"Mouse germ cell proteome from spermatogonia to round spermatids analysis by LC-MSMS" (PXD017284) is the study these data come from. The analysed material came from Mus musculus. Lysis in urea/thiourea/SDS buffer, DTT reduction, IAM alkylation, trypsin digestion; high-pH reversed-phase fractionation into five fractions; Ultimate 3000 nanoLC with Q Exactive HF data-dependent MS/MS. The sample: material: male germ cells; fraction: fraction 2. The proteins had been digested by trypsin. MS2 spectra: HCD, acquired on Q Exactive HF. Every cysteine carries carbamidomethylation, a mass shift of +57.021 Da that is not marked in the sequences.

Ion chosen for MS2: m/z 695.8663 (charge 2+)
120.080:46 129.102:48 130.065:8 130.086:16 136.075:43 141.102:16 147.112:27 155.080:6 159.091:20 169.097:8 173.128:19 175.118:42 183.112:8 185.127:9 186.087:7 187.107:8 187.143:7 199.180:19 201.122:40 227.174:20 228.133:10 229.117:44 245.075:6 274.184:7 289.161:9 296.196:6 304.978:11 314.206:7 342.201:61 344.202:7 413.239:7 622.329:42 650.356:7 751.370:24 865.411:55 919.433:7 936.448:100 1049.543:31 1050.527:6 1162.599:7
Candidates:
  LDLLANEGYLNR	confident
Elemental formula: C61H99N17O20 | Mass error: -5.2 ppm | Share of listed intensity explained: 62% | Bonds covered: 8 of 11 | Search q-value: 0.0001 | Protein's organism: Mus musculus | Precursor neutral mass: 1389.718 Da
Ion assignments: 136.075 -> immonium Y; 175.118 -> y1; 185.127 -> internal LA; 186.087 -> internal AN; 199.180 -> internal LL-CO; 201.122 -> a2; 227.174 -> internal LL; 228.133 -> internal LN; 229.117 -> b2; 289.161 -> y2; 314.206 -> a3; 342.201 -> b3; 413.239 -> internal DLLA; 622.329 -> y5; 751.370 -> y6; 865.411 -> y7; 936.448 -> y8